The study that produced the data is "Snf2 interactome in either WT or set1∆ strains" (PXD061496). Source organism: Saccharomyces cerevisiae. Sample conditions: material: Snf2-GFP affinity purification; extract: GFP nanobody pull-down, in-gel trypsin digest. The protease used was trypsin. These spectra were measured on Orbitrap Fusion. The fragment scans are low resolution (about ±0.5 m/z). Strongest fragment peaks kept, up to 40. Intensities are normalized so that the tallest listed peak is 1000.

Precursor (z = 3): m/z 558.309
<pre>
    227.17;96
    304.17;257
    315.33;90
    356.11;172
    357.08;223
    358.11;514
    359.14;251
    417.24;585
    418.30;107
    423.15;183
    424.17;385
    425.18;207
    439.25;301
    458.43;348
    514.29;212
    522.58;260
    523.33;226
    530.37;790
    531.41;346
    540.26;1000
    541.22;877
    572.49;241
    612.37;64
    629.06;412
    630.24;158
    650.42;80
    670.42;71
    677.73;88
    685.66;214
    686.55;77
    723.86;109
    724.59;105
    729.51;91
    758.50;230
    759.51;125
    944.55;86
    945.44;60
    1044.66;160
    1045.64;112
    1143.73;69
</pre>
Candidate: LITTNSVE[+57.0215]EVILER - 0.85
Modifications: carbamidomethylation on E8
Formula: C72H125N19O26
Calculated mass: 1671.9043 Da
Bonds covered: 7 of 13
From protein: Transcription regulatory protein SNF2 (SNF2, P22082)
Taxon: Saccharomyces cerevisiae
Residues the ladder does not order: T3-V7, E13-R14
Peak labels: 227.17 is b2, 304.17 is y2, 315.33 is y5^2, 417.24 is y3, 418.30 is y3 M+1, 458.43 is b8^2, 522.58 is y8^2 or b9^2, 530.37 is y4, 531.41 is y4 M+1, 572.49 is b10^2, 629.06 is b11^2, 685.66 is b12^2, 723.86 is y12^2, 729.51 is b7, 758.50 is y6, 759.51 is y6 M+1, 944.55 is y7, 945.44 is y7 M+1, 1044.66 is b9, 1045.64 is b9 M+1, 1143.73 is b10